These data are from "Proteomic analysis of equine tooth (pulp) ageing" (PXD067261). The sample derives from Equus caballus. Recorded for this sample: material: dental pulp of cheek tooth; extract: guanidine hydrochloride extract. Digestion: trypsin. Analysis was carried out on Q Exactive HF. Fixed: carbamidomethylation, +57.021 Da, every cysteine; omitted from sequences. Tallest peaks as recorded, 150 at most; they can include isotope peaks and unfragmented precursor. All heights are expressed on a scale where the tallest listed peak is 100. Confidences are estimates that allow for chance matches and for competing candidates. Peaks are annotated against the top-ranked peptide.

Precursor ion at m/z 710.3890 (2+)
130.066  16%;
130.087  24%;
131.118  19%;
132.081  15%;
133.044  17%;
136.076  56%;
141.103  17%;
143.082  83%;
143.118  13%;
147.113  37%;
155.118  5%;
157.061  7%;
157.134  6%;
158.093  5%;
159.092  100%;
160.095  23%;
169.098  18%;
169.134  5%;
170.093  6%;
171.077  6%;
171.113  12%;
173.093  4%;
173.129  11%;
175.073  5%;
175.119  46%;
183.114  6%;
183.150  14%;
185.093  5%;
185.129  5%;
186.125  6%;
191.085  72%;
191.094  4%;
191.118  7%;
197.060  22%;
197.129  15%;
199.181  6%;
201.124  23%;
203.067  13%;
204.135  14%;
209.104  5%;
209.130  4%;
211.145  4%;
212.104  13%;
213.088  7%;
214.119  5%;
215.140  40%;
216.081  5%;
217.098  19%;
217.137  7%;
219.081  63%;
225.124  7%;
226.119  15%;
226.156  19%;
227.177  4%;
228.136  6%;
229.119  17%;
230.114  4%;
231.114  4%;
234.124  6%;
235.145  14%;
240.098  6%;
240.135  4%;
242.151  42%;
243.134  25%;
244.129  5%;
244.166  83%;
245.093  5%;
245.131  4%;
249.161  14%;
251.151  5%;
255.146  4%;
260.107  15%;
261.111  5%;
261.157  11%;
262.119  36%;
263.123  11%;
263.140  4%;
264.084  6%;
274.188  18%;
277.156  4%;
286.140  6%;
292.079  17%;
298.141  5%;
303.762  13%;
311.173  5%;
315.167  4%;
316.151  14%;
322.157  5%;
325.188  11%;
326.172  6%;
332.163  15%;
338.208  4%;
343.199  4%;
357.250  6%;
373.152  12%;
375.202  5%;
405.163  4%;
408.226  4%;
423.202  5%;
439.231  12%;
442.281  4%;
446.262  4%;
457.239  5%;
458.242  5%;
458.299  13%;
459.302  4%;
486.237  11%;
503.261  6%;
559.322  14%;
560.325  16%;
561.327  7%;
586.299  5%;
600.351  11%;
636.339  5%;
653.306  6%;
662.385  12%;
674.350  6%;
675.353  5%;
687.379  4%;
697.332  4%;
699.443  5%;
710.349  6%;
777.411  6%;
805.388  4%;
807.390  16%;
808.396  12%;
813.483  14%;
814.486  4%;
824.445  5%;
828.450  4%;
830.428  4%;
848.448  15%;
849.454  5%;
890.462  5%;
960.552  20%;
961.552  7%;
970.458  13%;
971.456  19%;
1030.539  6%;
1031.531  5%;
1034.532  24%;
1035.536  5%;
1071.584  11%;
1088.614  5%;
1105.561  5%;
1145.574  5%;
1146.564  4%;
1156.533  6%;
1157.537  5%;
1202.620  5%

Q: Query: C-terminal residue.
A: Lysine, i.e. K.

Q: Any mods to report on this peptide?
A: No modification to report.

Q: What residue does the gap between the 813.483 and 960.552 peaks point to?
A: The match is phenylalanine (F): gap 147.069, residue mass 147.068.

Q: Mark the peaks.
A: 147.113 (y1 +K); 244.166 (y2 +P); 357.250 (y3 +L); 458.299 (y4 +T); 699.443 (y6 +LQ); 813.483 (y7 +N); 960.552 (y8 +F); 1088.614 (y9 +Q); 219.081 (b2 +SM); 332.163 (b3 +L); 130.087 (y1-NH3); 226.156 (y2-H2O); 1071.584 (y9-NH3); 191.085 (a2); 325.188 (LQT-H2O internal); 343.199 (LQT internal); 375.202 (FNL internal); 457.239 (NLQT internal); 503.261 (LQFN internal); 459.302 (y4 M+1); 814.486 (y7 M+1); 961.552 (y8 M+1)

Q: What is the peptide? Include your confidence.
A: SMLQFNLQTLPK 0.99
Probably mixed in: AFPAWADTSVLSR (2+), giving 175.119 (y1); 662.385 (y6); 777.411 (y7); 848.448 (y8); 1034.532 (y9); 1105.561 (y10); 1202.620 (y11)